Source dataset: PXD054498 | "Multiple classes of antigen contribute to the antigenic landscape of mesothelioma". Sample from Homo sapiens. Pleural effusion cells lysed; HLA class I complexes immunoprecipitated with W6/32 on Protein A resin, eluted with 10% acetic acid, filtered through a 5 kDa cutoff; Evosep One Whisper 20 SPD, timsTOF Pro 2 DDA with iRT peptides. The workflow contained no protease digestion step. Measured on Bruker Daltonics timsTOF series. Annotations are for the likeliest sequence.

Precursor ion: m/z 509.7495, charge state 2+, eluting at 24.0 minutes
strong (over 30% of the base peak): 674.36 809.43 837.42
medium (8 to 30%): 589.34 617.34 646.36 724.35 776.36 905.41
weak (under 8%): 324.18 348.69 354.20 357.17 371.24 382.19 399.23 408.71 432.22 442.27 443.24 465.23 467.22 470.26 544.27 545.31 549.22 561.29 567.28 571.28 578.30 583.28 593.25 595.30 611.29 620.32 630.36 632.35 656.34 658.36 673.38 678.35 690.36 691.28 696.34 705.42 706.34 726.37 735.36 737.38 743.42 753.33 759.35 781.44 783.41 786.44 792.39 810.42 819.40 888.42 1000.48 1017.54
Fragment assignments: 549.22 y(4), 776.36 y(6) +RA, 905.41 y(7) +E, 399.23 b(3) +LER, 470.26 b(4) +A, 617.34 b(5) +F, 674.36 b(6) +G, 837.42 b(7) +Y, 759.35 y(6)-17, 382.19 b(3)-17, 656.34 b(6)-18, 819.40 b(7)-18, 371.24 a(3), 442.27 a(4), 589.34 a(5), 646.36 a(6), 809.43 a(7), 810.42 a(7) M+1
Suggested sequence: LERAFGYY (confidence 99%)
Modifications: none; Precursor mass error: -7.4 ppm; Share of listed intensity explained: 79%; Bond coverage: 7 of 7; Protein match: Serine/arginine-rich splicing factor 3 (SRSF3, P84103); Residues: 26-33; Neutral mass: 1017.484 Da